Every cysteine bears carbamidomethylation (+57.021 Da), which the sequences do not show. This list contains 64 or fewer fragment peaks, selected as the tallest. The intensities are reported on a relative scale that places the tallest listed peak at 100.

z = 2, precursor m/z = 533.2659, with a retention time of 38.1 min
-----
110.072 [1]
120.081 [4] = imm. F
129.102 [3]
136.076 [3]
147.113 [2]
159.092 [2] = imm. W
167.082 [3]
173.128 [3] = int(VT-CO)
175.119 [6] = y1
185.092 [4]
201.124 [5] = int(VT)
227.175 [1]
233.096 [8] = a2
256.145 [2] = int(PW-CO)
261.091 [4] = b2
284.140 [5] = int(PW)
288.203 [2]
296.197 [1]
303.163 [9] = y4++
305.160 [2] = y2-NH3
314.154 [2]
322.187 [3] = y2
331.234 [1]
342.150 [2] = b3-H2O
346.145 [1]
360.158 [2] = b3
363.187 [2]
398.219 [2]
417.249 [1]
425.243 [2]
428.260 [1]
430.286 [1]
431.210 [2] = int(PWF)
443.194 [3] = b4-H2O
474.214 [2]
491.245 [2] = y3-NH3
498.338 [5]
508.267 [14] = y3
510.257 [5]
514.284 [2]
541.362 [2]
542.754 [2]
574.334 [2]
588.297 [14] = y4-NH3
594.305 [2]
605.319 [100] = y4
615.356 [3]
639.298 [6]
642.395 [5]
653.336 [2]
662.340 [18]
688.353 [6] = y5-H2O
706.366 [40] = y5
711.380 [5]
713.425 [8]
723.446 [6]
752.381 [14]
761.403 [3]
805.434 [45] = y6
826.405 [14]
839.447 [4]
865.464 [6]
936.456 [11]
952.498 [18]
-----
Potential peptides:
#1 EMVTPWFR (0.99)
Chemical formula: C50H72N12O12S; Theoretical neutral mass: 1064.5113 Da; Matched intensity: 61%; Source protein: PCI domain-containing protein (PPAR00522_LOCUS13665, A0A7S0YIT4); Order not fixed by the main ion series: E1-M2

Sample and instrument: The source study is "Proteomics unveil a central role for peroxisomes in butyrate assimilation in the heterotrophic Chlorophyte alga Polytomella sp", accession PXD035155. The sample is from Polytomella sp. SAG 198.80. Sample details: strain: SAG 198.80; material: cells; medium: HBP medium with butyrate (1 gC/L); time: exponential growth phase. Digestion enzyme: trypsin. Measured on Q Exactive HF.